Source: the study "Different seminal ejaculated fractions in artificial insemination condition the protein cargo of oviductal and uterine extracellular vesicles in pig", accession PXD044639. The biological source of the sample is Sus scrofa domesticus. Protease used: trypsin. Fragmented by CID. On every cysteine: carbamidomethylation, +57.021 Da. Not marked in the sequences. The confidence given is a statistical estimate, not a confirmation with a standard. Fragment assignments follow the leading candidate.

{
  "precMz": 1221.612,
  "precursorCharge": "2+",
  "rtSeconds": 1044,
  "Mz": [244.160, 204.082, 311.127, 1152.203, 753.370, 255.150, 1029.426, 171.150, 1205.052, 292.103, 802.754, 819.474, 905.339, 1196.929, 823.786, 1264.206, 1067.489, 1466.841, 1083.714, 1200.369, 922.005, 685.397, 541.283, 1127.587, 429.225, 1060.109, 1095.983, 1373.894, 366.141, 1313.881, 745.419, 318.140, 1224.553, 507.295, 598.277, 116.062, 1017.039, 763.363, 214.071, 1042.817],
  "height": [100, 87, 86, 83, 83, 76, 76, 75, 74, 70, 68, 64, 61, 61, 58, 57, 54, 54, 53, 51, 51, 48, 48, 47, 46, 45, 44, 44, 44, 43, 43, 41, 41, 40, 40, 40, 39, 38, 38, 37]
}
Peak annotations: 753.370 = b8-H2O
Sequence: EVAEAATVVAAAEAGAGEDASSQLPK
Assignment confidence: weak
Observed mass: 2441.209 Da